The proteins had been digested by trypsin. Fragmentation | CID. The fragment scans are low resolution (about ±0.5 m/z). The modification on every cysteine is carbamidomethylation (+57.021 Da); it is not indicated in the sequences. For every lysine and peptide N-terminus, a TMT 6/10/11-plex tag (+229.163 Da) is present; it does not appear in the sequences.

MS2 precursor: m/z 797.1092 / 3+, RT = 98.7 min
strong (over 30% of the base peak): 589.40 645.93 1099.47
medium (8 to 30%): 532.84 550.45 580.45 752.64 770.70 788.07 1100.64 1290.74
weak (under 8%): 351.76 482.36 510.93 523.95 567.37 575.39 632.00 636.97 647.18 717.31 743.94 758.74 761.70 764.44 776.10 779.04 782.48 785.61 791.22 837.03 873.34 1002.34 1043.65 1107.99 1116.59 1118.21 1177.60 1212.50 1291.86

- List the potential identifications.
  KDNFTLIPEGVNGIEER (prob. 0.99)

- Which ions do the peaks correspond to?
    351.76 b2^2+
  482.36 b4^2+
  532.84 b5^2+
  550.45 y10^2+
  580.45 b6-H2O^2+
  589.40 b6^2+
  645.93 b7^2+
  717.31 y6
  837.03 b11^2+
  873.34 y8
  1002.34 y9
  1043.65 b15^2+
  1099.47 y10
  1100.64 y10 isotope
  1107.99 b16^2+
  1177.60 b6
  1212.50 y11
  1290.74 b7
  1291.86 b7 isotope

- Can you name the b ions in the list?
  b2, b4, b5, b6, b7, b11, b15 and b16.